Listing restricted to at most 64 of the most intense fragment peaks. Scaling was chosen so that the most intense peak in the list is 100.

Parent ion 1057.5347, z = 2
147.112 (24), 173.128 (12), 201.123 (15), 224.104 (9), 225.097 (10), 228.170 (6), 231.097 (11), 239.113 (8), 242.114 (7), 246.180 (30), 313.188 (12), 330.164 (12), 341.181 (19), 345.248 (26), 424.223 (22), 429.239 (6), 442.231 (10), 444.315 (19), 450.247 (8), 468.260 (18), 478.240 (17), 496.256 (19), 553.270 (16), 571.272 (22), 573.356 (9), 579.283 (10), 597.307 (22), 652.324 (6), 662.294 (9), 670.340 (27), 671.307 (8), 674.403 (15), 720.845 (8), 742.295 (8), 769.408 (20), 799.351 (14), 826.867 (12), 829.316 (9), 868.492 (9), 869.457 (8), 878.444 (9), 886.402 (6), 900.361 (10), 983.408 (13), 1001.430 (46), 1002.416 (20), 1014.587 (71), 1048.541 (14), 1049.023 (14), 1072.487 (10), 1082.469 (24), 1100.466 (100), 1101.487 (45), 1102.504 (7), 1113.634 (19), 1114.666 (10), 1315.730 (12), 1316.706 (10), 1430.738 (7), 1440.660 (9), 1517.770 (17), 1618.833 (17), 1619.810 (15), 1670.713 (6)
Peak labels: 147.11 [y1]; 173.13 [a2]; 201.12 [b2]; 224.10 [PSG-H2O internal]; 225.10 [SH internal]; 228.17 [y2-H2O]; 231.10 [TE internal]; 239.11 [HT internal]; 242.11 [PSG internal]; 246.18 [y2]; 330.16 [VTE internal]; 341.18 [b4-H2O]; 345.25 [y3]; 442.23 [PSGVT internal]; 444.32 [y4]; 468.26 [a5]; 478.24 [b5-H2O]; 496.26 [b5]; 571.27 [PSGVTE internal]; 573.36 [y5]; 579.28 [b6-H2O]; 597.31 [b6]; 662.29 [b14-H2O++]; 671.31 [b14++]; 674.40 [y6]; 720.85 [b15++]; 799.35 [b8]; 826.87 [b17-H2O++]; 878.44 [y17++]; 886.40 [b9]; 983.41 [b10-H2O]; 1001.43 [b10]; 1014.59 [y10]; 1048.54 [p-H2O++]; 1049.02 [p-NH3++]; 1072.49 [a11]; 1082.47 [b11-H2O]; 1100.47 [b11]; 1113.63 [y11]; 1315.73 [y13]; 1430.74 [y14]; 1440.66 [b15]; 1517.77 [y15]; 1618.83 [y16]
Ranked matches: {"TVASHTSDSDVPSGVTEVVVK": "99%"}
Elemental formula: C89H148N24O35
Calculated monoisotopic mass: 2113.0539 Da
Precursor error: +0.5 ppm
Cleavages seen: 16 of 20
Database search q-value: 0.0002
Protein: Clusterin (CLU, P10909)
Position in protein: 388-408
Protein's organism: Homo sapiens
Observed mass: 2113.055 Da
Residues whose order the peaks leave open: T1-V2, A3-S4, P12-G14

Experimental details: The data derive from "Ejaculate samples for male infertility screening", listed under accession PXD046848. In terms of species, the sample is from Homo sapiens. Conditions of this sample: material: seminal plasma; clinical group: healthy normozoospermic fertile. Digestion protease: trypsin. Run on Q Exactive HF.